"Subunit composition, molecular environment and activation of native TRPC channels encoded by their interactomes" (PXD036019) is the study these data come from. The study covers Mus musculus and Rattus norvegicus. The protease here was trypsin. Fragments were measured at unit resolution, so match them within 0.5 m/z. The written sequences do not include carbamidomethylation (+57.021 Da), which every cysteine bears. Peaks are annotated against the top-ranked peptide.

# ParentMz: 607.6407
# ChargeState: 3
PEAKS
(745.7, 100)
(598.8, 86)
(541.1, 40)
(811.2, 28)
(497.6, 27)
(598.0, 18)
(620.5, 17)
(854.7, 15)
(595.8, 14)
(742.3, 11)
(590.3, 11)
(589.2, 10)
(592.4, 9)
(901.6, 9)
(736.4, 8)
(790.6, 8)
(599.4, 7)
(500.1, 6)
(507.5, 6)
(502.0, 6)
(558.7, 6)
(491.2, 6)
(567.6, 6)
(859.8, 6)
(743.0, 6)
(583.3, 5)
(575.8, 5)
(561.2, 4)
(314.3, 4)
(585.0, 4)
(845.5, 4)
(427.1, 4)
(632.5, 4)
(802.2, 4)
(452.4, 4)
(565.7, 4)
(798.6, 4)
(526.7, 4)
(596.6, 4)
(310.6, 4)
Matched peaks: 620.5 = y5, 589.2 = y11^2, 745.7 = y14^2 +PQS, 497.6 = y14^3, 811.2 = y15^2 +M, 541.1 = y15^3, 854.7 = y16^2 +S, 736.4 = y14-H2O^2, 592.4 = b12-H2O^2
ID: LSMPQSAAVNTTPPHNR - very likely
Modifications: none
Elemental formula: C76H125N25O25S
Backbone bonds with an ion: 5 of 16
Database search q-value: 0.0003
Neutral mass: 1819.900 Da
Order not shown by the fragments: P4-S6, A7-T12, P13-R17